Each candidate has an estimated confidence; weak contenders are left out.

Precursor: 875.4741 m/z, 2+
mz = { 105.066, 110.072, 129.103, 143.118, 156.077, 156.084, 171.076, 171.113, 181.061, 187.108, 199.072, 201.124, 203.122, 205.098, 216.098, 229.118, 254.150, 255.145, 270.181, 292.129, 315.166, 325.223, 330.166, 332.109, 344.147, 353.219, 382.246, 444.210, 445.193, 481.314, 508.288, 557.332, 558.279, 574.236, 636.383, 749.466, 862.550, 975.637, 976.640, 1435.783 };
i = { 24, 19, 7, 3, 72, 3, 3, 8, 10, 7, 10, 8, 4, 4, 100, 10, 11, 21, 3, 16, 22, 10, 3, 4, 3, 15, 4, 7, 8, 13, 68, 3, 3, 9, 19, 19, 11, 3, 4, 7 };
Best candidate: SQVETDDLILKPGVVH
Reliability: 0.99
Mods: none
Monoisotopic mass: 1748.9309 Da
Share of listed intensity explained: 77%
Bond coverage: 10 of 15
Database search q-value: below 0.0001
Source protein: Aquaporin-4 (AQP4, P55087)
Protein positions: 285-300
Taxon: Homo sapiens
Precursor neutral mass: 1748.934 Da
Peptide ends: one end was not made by the enzyme
Residues the ladder does not order: S1-Q2, T5-D7, P12-V14
Peaks accounted for: 110.072: imm(H), 156.077: y1, 199.072: b2-NH3, 201.124: VE-CO internal, 216.098: b2, 229.118: VE internal, 254.150: PGV internal, 255.145: y2, 315.166: b3, 330.166: VET internal, 332.109: TDD internal, 344.147: DDL internal, 353.219: PGVV internal, 382.246: KPGV internal, 444.210: b4, 445.193: VETD internal, 508.288: y5, 636.383: y6, 749.466: y7, 862.550: y8, 975.637: y9, 976.640: y9 13C, 1435.783: y13

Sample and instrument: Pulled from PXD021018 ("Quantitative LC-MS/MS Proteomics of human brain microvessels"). Sample species: Homo sapiens. Label-free quantitative proteomics of microvessels isolated from human brain samples to measure drug-metabolizing enzymes, transporters and other proteins for use in physiologically based pharmacokinetic models. The samples are individual donor brains. Sample details: material: brain microvessels; extract: tryptic peptides (FASP). Digestion: trypsin. Spectra were recorded on Q Exactive HF using HCD fragmentation.